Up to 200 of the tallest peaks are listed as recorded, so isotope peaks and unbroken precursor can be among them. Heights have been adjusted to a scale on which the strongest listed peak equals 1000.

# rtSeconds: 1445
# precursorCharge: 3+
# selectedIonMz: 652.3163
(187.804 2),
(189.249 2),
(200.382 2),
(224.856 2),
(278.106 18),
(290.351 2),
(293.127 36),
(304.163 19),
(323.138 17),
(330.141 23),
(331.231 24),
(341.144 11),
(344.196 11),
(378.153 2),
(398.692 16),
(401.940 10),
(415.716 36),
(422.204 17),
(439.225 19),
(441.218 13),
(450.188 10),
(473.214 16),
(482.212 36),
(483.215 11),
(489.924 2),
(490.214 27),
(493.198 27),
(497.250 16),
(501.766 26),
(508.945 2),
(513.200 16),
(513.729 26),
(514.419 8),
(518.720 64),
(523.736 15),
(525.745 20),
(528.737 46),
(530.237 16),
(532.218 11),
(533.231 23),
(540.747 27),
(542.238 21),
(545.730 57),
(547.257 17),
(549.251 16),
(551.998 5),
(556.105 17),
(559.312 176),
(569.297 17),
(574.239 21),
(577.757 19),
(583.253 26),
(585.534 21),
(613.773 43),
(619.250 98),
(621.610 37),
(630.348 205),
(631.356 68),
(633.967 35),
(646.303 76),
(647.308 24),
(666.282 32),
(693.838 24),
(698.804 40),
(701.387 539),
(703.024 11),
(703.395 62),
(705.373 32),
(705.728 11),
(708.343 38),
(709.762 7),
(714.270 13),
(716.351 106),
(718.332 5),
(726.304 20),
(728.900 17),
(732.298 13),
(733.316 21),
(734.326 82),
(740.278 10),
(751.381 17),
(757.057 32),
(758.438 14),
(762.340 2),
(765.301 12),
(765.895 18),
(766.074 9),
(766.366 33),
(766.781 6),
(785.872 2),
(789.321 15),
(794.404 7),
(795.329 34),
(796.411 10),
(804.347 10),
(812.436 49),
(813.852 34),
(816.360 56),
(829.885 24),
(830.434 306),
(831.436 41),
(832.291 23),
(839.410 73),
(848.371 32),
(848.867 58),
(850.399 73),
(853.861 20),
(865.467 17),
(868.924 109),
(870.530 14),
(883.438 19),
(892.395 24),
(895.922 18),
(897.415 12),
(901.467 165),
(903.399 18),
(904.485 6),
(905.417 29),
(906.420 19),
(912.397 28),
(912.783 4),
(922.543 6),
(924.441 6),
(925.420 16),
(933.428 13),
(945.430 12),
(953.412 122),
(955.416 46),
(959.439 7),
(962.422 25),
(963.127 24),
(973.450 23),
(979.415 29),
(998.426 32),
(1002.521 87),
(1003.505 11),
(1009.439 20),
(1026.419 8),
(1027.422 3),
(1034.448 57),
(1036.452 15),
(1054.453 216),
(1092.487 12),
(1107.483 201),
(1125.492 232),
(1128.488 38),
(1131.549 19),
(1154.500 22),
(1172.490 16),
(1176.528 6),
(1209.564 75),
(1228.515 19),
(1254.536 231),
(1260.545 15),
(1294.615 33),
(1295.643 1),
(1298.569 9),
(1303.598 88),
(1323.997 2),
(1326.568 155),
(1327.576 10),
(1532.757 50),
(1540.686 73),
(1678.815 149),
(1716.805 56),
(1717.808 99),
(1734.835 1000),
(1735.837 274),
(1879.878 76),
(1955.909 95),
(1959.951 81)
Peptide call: GYGFVHYETAEAANNAIK (very strong)
Chemical formula: C88H127N23O28; Monoisotopic mass: 1953.9221 Da; Matched intensity: 59%; Cleavages seen: 14 of 17; Taxon: Periconia digitata
Peak assignments:
| m/z | ion |
|---|---|
| 1734.835 | y16 |
| 701.387 | y7 |
| 830.434 | y8 |
| 1735.837 | y16 M+1 |
| 1125.492 | b10 |
| 1254.536 | b11 |
| 1054.453 | b9 |
| 630.348 | y6 |
| 1107.483 | b10-H2O |
| 559.312 | y5 |
| 901.467 | y9 |
| 953.412 | b8 |
| 716.351 | y13++ |
| 1717.808 | y16-NH3 |
| 1002.521 | y10 |
| 646.303 | precursor-H2O+++ |
| 1879.878 | y17-H2O |
| 839.410 | y15++ |
| 631.356 | y6 M+1 |
| 518.720 | b9-H2O++ |
| 848.867 | b16++ M+1 |
| 1716.805 | y16-H2O |
| 812.436 | y8-H2O |
| 831.436 | y8 M+1 |
| 698.804 | b13++ |
| 415.716 | y8++ |
| 1294.615 | y12 |
| 848.371 | b16++ |
| 501.766 | y10++ |
| 331.231 | y3 |
| 304.163 | GFV internal |
| 1131.549 | y11 |
| 765.895 | y14++ |
| 278.106 | b3 |
| 895.922 | b17-H2O++ |
| 925.420 | a8 |
| 1036.452 | b9-H2O |
| 441.218 | GFVH internal |
| 804.347 | b15-NH3++ |

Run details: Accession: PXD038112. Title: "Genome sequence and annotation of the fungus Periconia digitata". The sample was taken from Periconia digitata. Sample conditions: strain: Y3 (CNCM I-4278); material: mycelium. Protease: trypsin. What were the spectra measured on? timsTOF Pro.